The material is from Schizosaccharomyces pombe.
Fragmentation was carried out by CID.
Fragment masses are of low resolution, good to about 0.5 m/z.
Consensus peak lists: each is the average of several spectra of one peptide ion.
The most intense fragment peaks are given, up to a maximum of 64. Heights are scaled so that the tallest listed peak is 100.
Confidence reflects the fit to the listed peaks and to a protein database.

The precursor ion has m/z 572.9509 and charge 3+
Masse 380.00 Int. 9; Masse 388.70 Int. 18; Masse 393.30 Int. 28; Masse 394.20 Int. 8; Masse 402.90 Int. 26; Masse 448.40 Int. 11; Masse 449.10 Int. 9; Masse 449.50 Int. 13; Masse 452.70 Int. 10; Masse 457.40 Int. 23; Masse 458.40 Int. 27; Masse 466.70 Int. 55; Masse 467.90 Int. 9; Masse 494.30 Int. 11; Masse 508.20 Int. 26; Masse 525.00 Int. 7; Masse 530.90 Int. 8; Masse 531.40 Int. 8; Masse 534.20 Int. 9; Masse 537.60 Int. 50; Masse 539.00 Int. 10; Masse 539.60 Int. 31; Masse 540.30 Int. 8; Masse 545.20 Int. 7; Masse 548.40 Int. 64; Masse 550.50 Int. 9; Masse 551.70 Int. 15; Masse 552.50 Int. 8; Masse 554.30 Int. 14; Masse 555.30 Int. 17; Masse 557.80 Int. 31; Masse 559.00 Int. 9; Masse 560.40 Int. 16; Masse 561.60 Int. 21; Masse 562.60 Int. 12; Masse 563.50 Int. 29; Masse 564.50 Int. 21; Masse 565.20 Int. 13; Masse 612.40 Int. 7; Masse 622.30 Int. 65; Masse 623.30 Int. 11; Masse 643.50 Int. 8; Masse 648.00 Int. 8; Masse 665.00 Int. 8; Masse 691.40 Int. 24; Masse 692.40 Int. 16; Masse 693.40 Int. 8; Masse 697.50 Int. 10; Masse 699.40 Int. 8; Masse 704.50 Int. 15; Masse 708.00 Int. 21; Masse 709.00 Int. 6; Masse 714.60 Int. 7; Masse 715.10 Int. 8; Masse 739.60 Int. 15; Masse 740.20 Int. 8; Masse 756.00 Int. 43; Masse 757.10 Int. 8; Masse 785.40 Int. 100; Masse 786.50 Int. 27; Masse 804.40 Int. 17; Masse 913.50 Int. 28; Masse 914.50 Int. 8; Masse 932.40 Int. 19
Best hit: FHYNELQYGAALYK
Confidence: very high, 99%
Also possible: none found
Chemical formula: C82H113N19O22
Theoretical neutral mass: 1715.8308 Da
Backbone bonds with an ion: 6 of 13
From protein: Uncharacterized N-acetyltransferase C56E4.07 (SPAC56E4.07, O14195)
Peak annotations:
393.30: y_7++
402.90: b_6++
457.40: y_8++
466.70: b_7++
494.30: y_4
534.20: a_4
545.20: b_4-NH3
548.40: b_8++
612.40: b_10++
622.30: y_6
623.30: y_6 isotope
648.00: b_11++
704.50: b_12++
785.40: y_7 or y_13++
804.40: b_6
913.50: y_8
914.50: y_8 isotope
932.40: b_7